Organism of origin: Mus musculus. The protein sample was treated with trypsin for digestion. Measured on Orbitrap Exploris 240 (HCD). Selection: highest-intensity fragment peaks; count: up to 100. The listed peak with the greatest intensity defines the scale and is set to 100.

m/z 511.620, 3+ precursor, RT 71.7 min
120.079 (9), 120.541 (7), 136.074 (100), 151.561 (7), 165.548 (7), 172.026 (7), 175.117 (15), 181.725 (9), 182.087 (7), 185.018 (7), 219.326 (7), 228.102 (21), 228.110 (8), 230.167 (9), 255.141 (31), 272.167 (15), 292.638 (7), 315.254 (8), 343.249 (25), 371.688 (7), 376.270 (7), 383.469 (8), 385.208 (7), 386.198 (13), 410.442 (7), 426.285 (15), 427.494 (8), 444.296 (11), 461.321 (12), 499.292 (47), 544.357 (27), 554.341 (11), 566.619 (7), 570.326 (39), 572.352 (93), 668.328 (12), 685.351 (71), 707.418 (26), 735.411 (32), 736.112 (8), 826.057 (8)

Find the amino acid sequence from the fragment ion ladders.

The precursor is at m/z 511.620, its charge is 3+, and its neutral mass is 1531.838 Da.

Here is the y series, read from the C-terminus and starting from water plus a proton (19.018):
y1 175.117: +156.099 = R
y2 272.167: +97.050 = P
y ion 499.292: +227.125 = a mass that would fit A + R, or L/I + N, or Q + V
y ion 570.326: +71.034 = A
y ion 685.351: +115.025 = D
Subtract the last y ion from the whole peptide (MH+): 847.49 = a stretch that the mass alone does not identify

With a proton (1.007) as the starting point, the b ladder from the N-terminus reads:
b1 343.249: +342.242 = L/I with the terminal +229.16
b2 444.296: +101.047 = T
b3 572.352: +128.056 = Q
b4 735.411: +163.059 = Y

The complement of y 685.351 lies 113.09 from b 735.411: L/I

Result: [TMT6plex]-LTQYLDA[gap 227.125]PR, incomplete where a mass is shown. L = Leu or Ile.

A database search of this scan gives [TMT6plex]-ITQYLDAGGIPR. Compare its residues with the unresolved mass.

- GGI: calculated 227.127, observed 227.125
Whole peptide: calculated 1531.856 Da, measured 1531.838.

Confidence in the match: secure
Interpreted peaks:
m/z 136.074: immonium Y
m/z 175.117: y1+
m/z 230.167: intact tag
m/z 255.141: y2-NH3+
m/z 272.167: y2+
m/z 315.254: a1+
m/z 343.249: b1+
m/z 426.285: b2-H2O+
m/z 444.296: b2+
m/z 499.292: y5+
m/z 544.357: a3+
m/z 554.341: b3-H2O+
m/z 570.326: y6+
m/z 572.352: b3+
m/z 668.328: y7-NH3+
m/z 685.351: y7+
m/z 707.418: a4+
m/z 735.411: b4+